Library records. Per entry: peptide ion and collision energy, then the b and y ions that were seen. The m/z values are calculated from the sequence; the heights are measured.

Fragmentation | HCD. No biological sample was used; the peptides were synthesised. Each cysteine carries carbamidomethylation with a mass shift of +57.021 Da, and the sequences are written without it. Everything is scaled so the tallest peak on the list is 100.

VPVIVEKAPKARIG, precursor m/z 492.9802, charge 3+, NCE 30
197.128; 40% b2
296.197; 7% b3
321.208; 18% y6^2+
356.727; 7% y7^2+
409.281; 5% b4
416.262; 4% y4
420.774; 14% y8^2+
485.296; 11% y9^2+
534.830; 39% y10^2+
544.357; 4% y5
591.372; 100% y11^2+
640.906; 70% y12^2+
641.409; 70% y6
689.432; 46% y13^2+
712.446; 11% y7
840.541; 4% y8
969.584; 4% y9
1068.652; 2% y10

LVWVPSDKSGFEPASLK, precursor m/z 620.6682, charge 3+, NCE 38
147.113; 26% y1
213.160; 37% b2
258.163; 100% y5^2+
260.197; 17% y2
347.229; 25% y3
399.239; 24% b3
418.266; 7% y4
498.307; 6% b4
515.319; 91% y5
532.293; 9% y10^2+
589.806; 8% y11^2+
633.322; 17% y12^2+
644.361; 12% y6
673.343; 8% b12^2+
681.849; 73% y13^2+
731.383; 7% y14^2+
791.430; 8% y7
935.483; 65% y9
1063.578; 14% y10
1178.605; 10% y11
1265.637; 15% y12
1362.690; 21% y13

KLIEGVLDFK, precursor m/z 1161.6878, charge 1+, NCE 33
147.113; 4% y1
242.186; 5% b2
294.181; 29% y2
355.270; 17% b3
409.208; 17% y3
484.313; 23% b4
522.292; 30% y4
541.334; 13% b5
621.361; 13% y5
640.403; 75% b6
678.382; 65% y6
753.487; 49% b7
807.425; 37% y7
868.514; 100% b8
920.509; 25% y8
1015.582; 33% b9
1033.593; 22% y9

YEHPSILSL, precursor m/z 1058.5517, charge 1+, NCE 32
219.134; 3% y2
332.218; 2% y3
430.172; 100% b3
527.225; 6% b4
614.257; 23% b5
629.387; 37% y6
727.341; 20% b6
766.446; 16% y7
840.425; 27% b7
927.457; 8% b8

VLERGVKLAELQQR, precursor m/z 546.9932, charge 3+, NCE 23
448.290; 100% b8^2+
483.808; 67% b9^2+
673.363; 33% y5
744.400; 33% y6

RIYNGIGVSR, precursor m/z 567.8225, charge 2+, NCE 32
175.119; 100% y1
262.151; 13% y2
387.716; 7% b7^2+
418.241; 13% y4
531.325; 7% y5
547.299; 27% b4
588.346; 20% y6
604.320; 40% b5
702.389; 27% y7
717.404; 33% b6
774.426; 80% b7
865.453; 80% y8
873.494; 53% b8
960.526; 53% b9
978.537; 93% y9

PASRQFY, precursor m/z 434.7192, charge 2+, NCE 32
169.097; 9% b2
182.081; 10% y1
270.648; 8% b5^2+
329.150; 2% y2
344.182; 3% b6^2+
412.230; 6% b4
457.208; 1% y3
540.289; 9% b5
613.309; 3% y4
687.357; 5% b6
700.341; 49% y5
771.378; 100% y6

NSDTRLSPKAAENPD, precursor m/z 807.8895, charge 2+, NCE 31
231.098; 100% y2
345.140; 18% y3
535.783; 8% b10^2+
571.302; 12% b11^2+
635.823; 20% b12^2+
649.839; 31% y12^2+
687.342; 8% b6
692.844; 57% b13^2+
741.371; 12% b14^2+
774.374; 41% b7
841.405; 8% y8
999.522; 14% b9
1070.559; 14% b10
1270.639; 16% b12
1384.682; 22% b13

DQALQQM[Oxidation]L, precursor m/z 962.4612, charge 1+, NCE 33
244.093; 62% b2
279.137; 19% y2
315.130; 100% b3
407.196; 20% y3
428.214; 22% b4
535.254; 7% y4
556.273; 6% b5
648.339; 3% y5
684.331; 8% b6
831.367; 5% b7

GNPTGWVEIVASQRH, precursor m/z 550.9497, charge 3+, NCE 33
156.077; 26% y1
172.072; 34% b2
264.138; 6% y4^2+
269.124; 2% b3
299.656; 14% y5^2+
312.178; 7% y2
349.191; 15% y6^2+
370.172; 2% b4
405.733; 8% y7^2+
440.236; 9% y3
470.254; 7% y8^2+
519.788; 15% y9^2+
527.268; 49% y4
598.306; 100% y5
612.828; 4% y10^2+
641.339; 21% y11^2+
691.862; 16% y12^2+
697.374; 65% y6
740.389; 27% y13^2+
810.458; 25% y7
939.501; 32% y8
1038.569; 16% y9
1224.648; 2% y10
1281.670; 5% y11
1382.718; 1% y12